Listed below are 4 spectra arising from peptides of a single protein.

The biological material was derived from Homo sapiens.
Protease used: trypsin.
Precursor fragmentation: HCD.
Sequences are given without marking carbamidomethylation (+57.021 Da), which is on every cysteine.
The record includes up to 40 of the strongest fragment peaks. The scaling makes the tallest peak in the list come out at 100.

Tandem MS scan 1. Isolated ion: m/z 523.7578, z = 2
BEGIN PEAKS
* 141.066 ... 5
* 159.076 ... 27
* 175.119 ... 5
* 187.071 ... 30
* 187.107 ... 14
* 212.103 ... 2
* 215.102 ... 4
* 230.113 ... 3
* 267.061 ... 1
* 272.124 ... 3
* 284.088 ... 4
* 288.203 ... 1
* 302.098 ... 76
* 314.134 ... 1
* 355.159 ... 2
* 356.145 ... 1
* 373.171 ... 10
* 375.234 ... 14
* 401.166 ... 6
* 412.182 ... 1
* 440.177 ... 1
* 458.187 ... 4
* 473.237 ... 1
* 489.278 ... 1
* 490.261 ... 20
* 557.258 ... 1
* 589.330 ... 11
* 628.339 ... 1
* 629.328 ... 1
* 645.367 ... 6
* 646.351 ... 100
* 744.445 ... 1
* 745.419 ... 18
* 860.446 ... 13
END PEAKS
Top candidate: DADVGVN[Deamidated]SLR 99%
Assignments:
159.076: a2
175.119: y1
187.071: b2
187.107: int(DV-CO)
215.102: int(DV)
272.124: int(DVG)
284.088: b3-H2O
288.203: y2
302.098: b3
373.171: a4
375.234: y3
401.166: b4
440.177: b5-H2O
458.187: b5
473.237: y4-NH3
490.261: y4
557.258: b6
589.330: y5
628.339: y6-H2O
629.328: y6-NH3
646.351: y6
745.419: y7
860.446: y8

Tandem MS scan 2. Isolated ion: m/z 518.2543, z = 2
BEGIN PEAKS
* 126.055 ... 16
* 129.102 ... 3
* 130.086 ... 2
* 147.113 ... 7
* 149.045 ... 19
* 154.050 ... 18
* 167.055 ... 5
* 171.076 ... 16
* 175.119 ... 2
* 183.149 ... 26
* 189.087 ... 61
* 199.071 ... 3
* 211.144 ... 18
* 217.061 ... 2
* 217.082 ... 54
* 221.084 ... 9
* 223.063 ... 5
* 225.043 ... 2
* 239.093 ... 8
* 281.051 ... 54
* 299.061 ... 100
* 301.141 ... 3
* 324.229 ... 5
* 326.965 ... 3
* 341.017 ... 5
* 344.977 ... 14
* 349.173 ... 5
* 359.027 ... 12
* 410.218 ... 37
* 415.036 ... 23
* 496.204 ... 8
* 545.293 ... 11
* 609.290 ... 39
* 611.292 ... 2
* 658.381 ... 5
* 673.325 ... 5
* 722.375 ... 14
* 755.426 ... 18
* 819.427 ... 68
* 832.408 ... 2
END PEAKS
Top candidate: SEPLLM[Oxidation]SDK 99%
Assignments:
129.102: y1-H2O
130.086: y1-NH3
147.113: y1
183.149: int(PL-CO)
189.087: a2
199.071: b2-H2O
211.144: int(PL)
217.082: b2
324.229: int(PLL)
349.173: y3
410.218: y7++
496.204: y4
545.293: y5-CH4SO
609.290: y5
658.381: y6-CH4SO
673.325: int(PLLM[Oxidation]SD)
722.375: y6
755.426: y7-CH4SO
819.427: y7

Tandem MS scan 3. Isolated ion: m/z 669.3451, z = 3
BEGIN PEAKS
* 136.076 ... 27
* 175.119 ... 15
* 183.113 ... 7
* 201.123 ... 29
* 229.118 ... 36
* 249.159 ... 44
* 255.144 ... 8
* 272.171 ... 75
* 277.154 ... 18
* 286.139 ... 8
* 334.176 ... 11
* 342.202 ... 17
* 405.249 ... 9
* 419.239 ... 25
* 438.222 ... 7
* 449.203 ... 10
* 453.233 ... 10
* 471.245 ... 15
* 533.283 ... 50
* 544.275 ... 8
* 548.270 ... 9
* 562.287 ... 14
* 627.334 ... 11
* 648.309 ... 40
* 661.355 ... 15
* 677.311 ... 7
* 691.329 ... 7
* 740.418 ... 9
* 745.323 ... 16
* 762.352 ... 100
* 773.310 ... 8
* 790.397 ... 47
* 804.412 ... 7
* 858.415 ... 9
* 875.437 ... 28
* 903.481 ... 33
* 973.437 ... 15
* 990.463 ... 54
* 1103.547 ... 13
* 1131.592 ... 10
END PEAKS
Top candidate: IYGVEVEIIDINDNFPR 99%
Assignments:
136.076: immonium Y
175.119: y1
201.123: int(VE-CO)
229.118: int(VE)
249.159: a2
255.144: y2-NH3
272.171: y2
277.154: b2
286.139: int(GVE)
334.176: b3
342.202: int(VEI)
419.239: y3
438.222: y7++
449.203: int(YGVE)
471.245: int(EVEI)
533.283: y4
544.275: b5-H2O
562.287: b5
648.309: y5
661.355: b6
745.323: y6-NH3
762.352: y6
790.397: b7
858.415: y7-NH3
875.437: y7
903.481: b8
973.437: y8-NH3
990.463: y8
1103.547: y9
1131.592: b10

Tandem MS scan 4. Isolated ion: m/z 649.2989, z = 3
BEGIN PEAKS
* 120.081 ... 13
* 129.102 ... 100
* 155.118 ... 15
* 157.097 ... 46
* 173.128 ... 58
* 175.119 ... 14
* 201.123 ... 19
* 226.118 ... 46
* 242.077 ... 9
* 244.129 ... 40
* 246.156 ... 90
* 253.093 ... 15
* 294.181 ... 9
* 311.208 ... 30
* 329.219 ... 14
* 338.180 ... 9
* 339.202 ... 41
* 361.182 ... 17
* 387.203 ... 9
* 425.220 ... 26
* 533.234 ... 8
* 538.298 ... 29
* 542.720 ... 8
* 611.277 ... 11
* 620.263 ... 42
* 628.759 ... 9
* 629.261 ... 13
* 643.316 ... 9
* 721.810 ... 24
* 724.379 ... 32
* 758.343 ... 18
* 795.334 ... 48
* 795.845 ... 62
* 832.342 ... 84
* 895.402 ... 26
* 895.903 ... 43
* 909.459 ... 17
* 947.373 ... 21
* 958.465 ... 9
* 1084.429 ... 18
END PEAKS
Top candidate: GVSIFSVTAHDPDSGDN[Deamidated]AR 99%
Assignments:
120.081: immonium F
129.102: a2
157.097: b2
173.128: int(SI-CO)
175.119: y1
201.123: int(SI)
226.118: b3-H2O
244.129: b3
246.156: y2
253.093: int(HD)
339.202: b4-H2O
361.182: y3
533.234: y5
542.720: y10++
620.263: y6
628.759: y12++
629.261: y12++ isotope
721.810: y14++
832.342: y8
895.402: y17++
895.903: y17++ isotope
947.373: y9
1084.429: y10

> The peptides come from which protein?
Protocadherin gamma-A5 (PCDHGA5, Q9Y5G8).

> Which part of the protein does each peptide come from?
IYGVEVEIIDINDNFPR (116-132), DADVGVNSLR (159-168), GVSIFSVTAHDPDSGDNAR (468-486), SEPLLMSDK (788-796).

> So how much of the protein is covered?
Residues covered: 55; residues in the protein: 931; coverage: 6%.